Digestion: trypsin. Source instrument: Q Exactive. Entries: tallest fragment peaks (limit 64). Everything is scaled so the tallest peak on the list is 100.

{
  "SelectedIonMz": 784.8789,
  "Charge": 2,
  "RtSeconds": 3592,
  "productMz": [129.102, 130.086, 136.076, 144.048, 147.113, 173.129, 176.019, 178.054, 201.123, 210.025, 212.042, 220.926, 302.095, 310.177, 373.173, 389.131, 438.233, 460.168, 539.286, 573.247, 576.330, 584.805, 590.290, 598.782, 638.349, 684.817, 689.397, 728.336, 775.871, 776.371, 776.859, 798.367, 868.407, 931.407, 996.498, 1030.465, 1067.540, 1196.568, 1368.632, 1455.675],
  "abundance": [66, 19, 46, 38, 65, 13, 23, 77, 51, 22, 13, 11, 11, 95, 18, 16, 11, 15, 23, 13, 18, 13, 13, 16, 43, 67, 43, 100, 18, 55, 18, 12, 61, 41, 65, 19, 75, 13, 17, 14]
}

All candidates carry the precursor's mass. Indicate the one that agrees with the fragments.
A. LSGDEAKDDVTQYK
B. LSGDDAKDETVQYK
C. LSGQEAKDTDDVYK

LSGDEAKDDVTQYK, listed as A. b and y ions with a match: 19 for A, 13 for B and 7 for C.

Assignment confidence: 99%
Peak annotations: y1+ 147.113; y2+ 310.177; y3+ 438.233; y4+ 539.286; y5+ 638.349; y7+ 868.407; y8+ 996.498; y9+ 1067.540; y10+ 1196.568; y10++ 598.782; y12+ 1368.632; y12++ 684.817; y13+ 1455.675; y13++ 728.336; b2+ 201.123; b4+ 373.173; b6+ 573.247; b9+ 931.407; b10+ 1030.465; y1-H2O+ 129.102; y1-NH3+ 130.086; y10-NH3++ 590.290; b8-H2O+ 798.367; a2+ 173.129; precursor-H2O++ 775.871; precursor-NH3++ 776.371; internal-SGDE 389.131; immonium Y 136.076